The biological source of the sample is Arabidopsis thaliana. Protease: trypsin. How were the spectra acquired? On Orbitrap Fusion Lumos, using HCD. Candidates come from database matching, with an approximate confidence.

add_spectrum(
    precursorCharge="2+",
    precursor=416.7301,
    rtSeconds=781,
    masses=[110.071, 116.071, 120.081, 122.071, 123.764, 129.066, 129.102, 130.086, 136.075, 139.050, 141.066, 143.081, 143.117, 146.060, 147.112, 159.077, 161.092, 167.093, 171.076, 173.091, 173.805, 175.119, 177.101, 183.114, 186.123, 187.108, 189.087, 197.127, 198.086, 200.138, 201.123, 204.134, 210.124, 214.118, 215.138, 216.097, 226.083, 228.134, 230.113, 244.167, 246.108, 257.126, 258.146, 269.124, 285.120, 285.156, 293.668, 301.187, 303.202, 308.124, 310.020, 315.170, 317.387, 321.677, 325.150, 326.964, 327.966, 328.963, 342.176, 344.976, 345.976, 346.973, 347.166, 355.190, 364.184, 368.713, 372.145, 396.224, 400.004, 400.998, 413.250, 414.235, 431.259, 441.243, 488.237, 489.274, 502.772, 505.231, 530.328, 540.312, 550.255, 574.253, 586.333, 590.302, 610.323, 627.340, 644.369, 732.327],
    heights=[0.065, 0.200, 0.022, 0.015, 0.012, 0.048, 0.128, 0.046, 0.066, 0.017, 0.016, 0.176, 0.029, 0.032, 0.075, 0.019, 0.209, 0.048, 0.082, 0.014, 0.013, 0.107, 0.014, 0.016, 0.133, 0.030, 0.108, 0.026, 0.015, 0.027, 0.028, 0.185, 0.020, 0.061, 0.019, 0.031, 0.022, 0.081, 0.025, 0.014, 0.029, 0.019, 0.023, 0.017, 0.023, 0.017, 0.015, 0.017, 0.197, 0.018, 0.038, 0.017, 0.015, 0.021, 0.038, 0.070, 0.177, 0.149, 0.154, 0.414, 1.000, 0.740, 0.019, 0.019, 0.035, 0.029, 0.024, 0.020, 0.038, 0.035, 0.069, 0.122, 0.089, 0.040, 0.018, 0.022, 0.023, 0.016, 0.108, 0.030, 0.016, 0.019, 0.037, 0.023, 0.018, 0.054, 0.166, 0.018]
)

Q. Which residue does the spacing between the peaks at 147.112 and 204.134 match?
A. The two peaks differ by 57.022; this matches glycine (G), residue mass 57.021.

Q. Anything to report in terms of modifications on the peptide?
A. No modifications to list.

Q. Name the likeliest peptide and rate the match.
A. STNVQVGK [very strong]

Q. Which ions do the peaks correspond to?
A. [(147.112, "y1+"), (204.134, "y2+"), (303.202, "y3+"), (431.259, "y4+"), (530.328, "y5+"), (644.369, "y6+"), (189.087, "b2+"), (129.102, "y1-H2O+"), (130.086, "y1-NH3+"), (186.123, "y2-H2O+"), (187.108, "y2-NH3+"), (413.250, "y4-H2O+"), (414.235, "y4-NH3+"), (627.340, "y6-NH3+"), (171.076, "b2-H2O+"), (285.120, "b3-H2O+"), (161.092, "a2+"), (285.156, "internal-QVG"), (342.176, "internal-NVQ"), (441.243, "internal-NVQV")]

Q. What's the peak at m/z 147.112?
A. m/z 147.112 is y1+: the last residue (K), charge 1+.